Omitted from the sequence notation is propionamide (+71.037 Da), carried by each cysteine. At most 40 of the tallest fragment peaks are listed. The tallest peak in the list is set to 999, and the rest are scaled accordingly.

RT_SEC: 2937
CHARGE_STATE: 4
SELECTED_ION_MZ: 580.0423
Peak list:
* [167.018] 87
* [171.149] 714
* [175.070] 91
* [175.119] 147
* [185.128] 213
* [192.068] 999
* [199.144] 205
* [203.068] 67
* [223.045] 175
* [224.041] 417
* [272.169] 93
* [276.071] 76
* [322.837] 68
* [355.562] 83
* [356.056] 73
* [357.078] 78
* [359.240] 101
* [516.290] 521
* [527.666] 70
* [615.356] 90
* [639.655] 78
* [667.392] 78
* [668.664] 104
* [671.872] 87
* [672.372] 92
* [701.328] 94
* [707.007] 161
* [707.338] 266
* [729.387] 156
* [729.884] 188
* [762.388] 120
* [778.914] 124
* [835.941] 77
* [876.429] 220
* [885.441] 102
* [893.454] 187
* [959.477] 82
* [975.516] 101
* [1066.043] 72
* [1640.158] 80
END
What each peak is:
175.119 y1 +R
359.240 y3 +AL
671.872 y11²⁺
729.387 y12²⁺ +D
778.914 y13²⁺ +V
835.941 y14²⁺ +N
893.454 y15²⁺ +D
639.655 y16³⁺ +M
668.664 y17³⁺ +S
707.007 y18³⁺ +D
199.144 b2 +VV
171.149 a2
672.372 y11²⁺ 13C
707.338 y18³⁺ 13C
729.884 y12²⁺ 13C
Sequences that fit: {"VVDSMDNVDKVVQEREDALR": 0.99}
Molecular formula: C95H161N29O36S
Matched intensity: 39%
Backbone bonds with an ion: 10 of 19
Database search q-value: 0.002
Protein match: Large ribosomal subunit protein uL29m (Mrpl47, Q8K2Y7)
Protein positions: 137-156
Organism: Mus musculus
Observed mass: 2316.140 Da
Stretches of unproven order: K10-D17, A18-L19

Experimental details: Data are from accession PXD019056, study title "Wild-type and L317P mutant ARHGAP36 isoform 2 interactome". The origin of the sample is Mus musculus. Experimental condition: strain: NIH-3T3; material: fibroblast cells; treatment: retroviral transduction of ARHGAP36-LAP; time: 24 hours after transduction; medium: DMEM with 10% calf serum; extract: LAP tandem affinity purification (anti-GFP and S-protein beads), on-bead digest. The proteins were cleaved with trypsin.